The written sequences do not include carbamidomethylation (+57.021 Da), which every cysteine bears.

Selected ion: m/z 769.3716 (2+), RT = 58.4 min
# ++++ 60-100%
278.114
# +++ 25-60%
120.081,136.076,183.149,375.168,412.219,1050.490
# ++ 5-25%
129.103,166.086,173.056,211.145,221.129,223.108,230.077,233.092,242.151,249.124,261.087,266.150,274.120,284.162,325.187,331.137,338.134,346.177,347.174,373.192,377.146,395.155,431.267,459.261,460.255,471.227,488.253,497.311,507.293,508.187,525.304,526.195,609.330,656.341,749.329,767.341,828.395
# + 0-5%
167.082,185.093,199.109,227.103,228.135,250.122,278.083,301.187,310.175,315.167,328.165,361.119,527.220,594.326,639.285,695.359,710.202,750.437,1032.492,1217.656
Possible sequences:
1. YNPIPSVQLMGN[Deamidated]GF | 99%
PTMs: deamidation on N12; Chemical formula: C70H104N16O21S; Calculated mass: 1536.7283 Da; Mass error: +0.2 ppm; Bond coverage: 10 of 13; Protein match: Complement component C6 (C6, P13671); Position in protein: 184-197; Organism: Homo sapiens; Measured neutral mass: 1536.729 Da; Residues the ladder does not order: Y1-N2, P5-V7
Fragment matches: y1 (166.086); y2 (223.108); y3 (338.134); y4 (395.155); y5 (526.195); y6 (639.285); y7 (767.341); y10 (1050.490); b2 (278.114); b3 (375.168); b4 (488.253); y4-H2O (377.146); y10-H2O (1032.492); b2-NH3 (261.087); b4-NH3 (471.227); a2 (250.122); a3 (347.174); a4 (460.255); int. PS-H2O (167.082); int. GN[Deamidated] (173.056); int. PI-CO (183.149); int. PS (185.093); int. PI (211.145); int. VQ (228.135); int. GN[Deamidated]G (230.077); int. QL (242.151); int. PSV-H2O (266.150); int. PSV (284.162); int. SVQ (315.167); int. NPI (325.187); int. MGN[Deamidated]G (361.119); int. QLM (373.192); int. PSVQ (412.219); int. PSVQL (525.304); int. PSVQLM (656.341); imm. F (120.081); imm. Y (136.076)

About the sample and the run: Sample origin: Homo sapiens. Acquired with HCD fragmentation.